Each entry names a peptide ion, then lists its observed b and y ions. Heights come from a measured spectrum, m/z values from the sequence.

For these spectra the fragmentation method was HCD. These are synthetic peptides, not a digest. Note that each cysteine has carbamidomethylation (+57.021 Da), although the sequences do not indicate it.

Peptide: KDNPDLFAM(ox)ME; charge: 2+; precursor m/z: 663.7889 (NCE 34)
<peaks>
[1179.517,2%] (b10)
[1048.477,27%] (b9)
[969.406,2%] (y8)
[901.441,59%] (b8)
[830.404,46%] (b7)
[683.336,42%] (b6)
[644.242,4%] (y5)
[570.252,21%] (b5)
[524.742,7%] (b9 2+)
[497.173,10%] (y4)
[455.225,3%] (b4)
[451.224,22%] (b8 2+)
[426.136,27%] (y3)
[415.706,15%] (b7 2+)
[358.172,20%] (b3)
[342.172,4%] (b6 2+)
[279.101,100%] (y2)
[244.129,9%] (b2)
[148.060,68%] (y1)
</peaks>

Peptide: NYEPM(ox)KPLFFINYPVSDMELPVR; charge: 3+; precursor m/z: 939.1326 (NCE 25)
<peaks>
[1510.740,6%] (b12)
[1305.651,12%] (y11)
[1283.613,8%] (b10)
[1205.121,9%] (y20 2+)
[1142.587,100%] (y10)
[1045.535,11%] (y9)
[946.466,22%] (y8)
[859.434,7%] (y7)
[837.405,17%] (b13 2+)
[755.874,12%] (b12 2+)
[744.407,7%] (y6)
[698.852,7%] (b11 2+)
[653.329,13%] (y11 2+)
[642.310,11%] (b10 2+)
[571.797,32%] (y10 2+)
[484.324,9%] (y4)
[407.156,32%] (b3)
[371.240,22%] (y3)
[278.114,32%] (b2)
</peaks>

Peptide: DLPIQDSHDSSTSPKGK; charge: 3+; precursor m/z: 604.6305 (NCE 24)
<peaks>
[1130.544,1%] (y11)
[1043.512,1%] (y10)
[906.453,1%] (y9)
[792.387,100%] (y15 2+)
[791.426,1%] (y8)
[743.860,8%] (y14 2+)
[704.394,1%] (y7)
[687.318,12%] (y13 2+)
[623.289,3%] (y12 2+)
[617.362,1%] (y6)
[567.314,1%] (b5)
[565.775,4%] (y11 2+)
[522.259,1%] (y10 2+)
[516.314,1%] (y5)
[453.730,1%] (y9 2+)
[453.719,1%] (b8 2+)
[439.255,1%] (b4)
[429.282,1%] (y4)
[396.217,1%] (y8 2+)
[326.171,2%] (b3)
[309.184,1%] (y6 2+)
[229.118,12%] (b2)
[204.134,1%] (y2)
</peaks>

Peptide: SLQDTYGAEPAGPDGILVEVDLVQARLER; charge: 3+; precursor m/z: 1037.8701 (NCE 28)
<peaks>
[1456.243,1%] (y27 2+)
[1392.214,5%] (y26 2+)
[1334.701,5%] (y25 2+)
[1327.733,1%] (y11)
[1284.177,16%] (y24 2+)
[1202.645,38%] (y23 2+)
[1198.690,1%] (y10)
[1174.134,10%] (y22 2+)
[1138.616,14%] (y21 2+)
[1133.511,1%] (b11)
[1074.095,100%] (y20 2+)
[1062.474,1%] (b10)
[1025.568,5%] (y19 2+)
[990.050,13%] (y18 2+)
[984.595,10%] (y8)
[961.539,5%] (y17 2+)
[913.013,1%] (y16 2+)
[855.499,43%] (y15 2+)
[836.378,2%] (b8)
[826.988,1%] (y14 2+)
[772.442,1%] (y6)
[770.446,2%] (y13 2+)
[713.904,1%] (y12 2+)
[708.320,3%] (b6)
[664.370,3%] (y11 2+)
[599.849,2%] (y10 2+)
[550.315,1%] (y9 2+)
[545.257,9%] (b5)
[492.801,3%] (y8 2+)
[444.209,6%] (b4)
[417.246,1%] (y3)
[386.725,1%] (y6 2+)
[329.182,6%] (b3)
[304.162,1%] (y2)
[201.123,7%] (b2)
[175.119,7%] (y1)
</peaks>

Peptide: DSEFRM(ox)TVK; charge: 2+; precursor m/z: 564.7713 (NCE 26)
<peaks>
[982.430,61%] (b8)
[883.361,21%] (b7)
[797.434,11%] (y6)
[650.365,6%] (y5)
[507.258,100%] (y8 2+)
[463.742,7%] (y7 2+)
[442.184,13%] (b7 2+)
[399.221,17%] (y6 2+)
[332.109,5%] (b3)
[246.181,5%] (y2)
[203.066,3%] (b2)
[147.113,52%] (y1)
</peaks>

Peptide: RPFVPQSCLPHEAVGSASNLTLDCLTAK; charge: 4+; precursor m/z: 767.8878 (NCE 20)
<peaks>
[1074.536,16%] (b20 2+)
[1034.555,8%] (y9)
[1017.994,63%] (b19 2+)
[960.973,21%] (b18 2+)
[921.471,100%] (y8)
[917.457,30%] (b17 2+)
[917.451,30%] (b25 3+)
[881.938,9%] (b16 2+)
[838.422,9%] (b15 2+)
[820.423,81%] (y7)
[810.917,10%] (y16 2+)
[809.912,24%] (b14 2+)
[760.377,13%] (b13 2+)
[750.376,43%] (b21 3+)
[716.693,53%] (b20 3+)
[707.339,74%] (y6)
[678.999,7%] (b19 3+)
[640.984,8%] (b18 3+)
[611.974,6%] (b17 3+)
[592.312,12%] (y5)
[517.781,6%] (y9 2+)
[461.239,7%] (y8 2+)
[410.715,11%] (y7 2+)
[319.198,8%] (y3)
[218.150,10%] (y2)
[201.118,4%] (b3 2+)
[147.113,5%] (y1)
</peaks>

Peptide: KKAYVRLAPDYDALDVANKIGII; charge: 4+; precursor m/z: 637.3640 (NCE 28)
<peaks>
[1002.531,10%] (b18 2+)
[945.510,7%] (b17 2+)
[942.562,13%] (y9)
[909.991,15%] (b16 2+)
[860.457,96%] (b15 2+)
[827.535,8%] (y8)
[802.943,18%] (b14 2+)
[768.090,21%] (b21 3+)
[746.401,100%] (b13 2+)
[728.466,42%] (y7)
[711.388,31%] (b19 3+)
[710.883,58%] (b12 2+)
[657.429,30%] (y6)
[573.974,11%] (b15 3+)
[571.838,18%] (b10 2+)
[543.386,6%] (y5)
[497.937,5%] (b13 3+)
[474.258,5%] (b12 3+)
[465.798,6%] (b8 2+)
[364.737,6%] (y7 2+)
[245.186,10%] (y2)
[132.102,48%] (y1)
[129.102,50%] (b2 2+)
</peaks>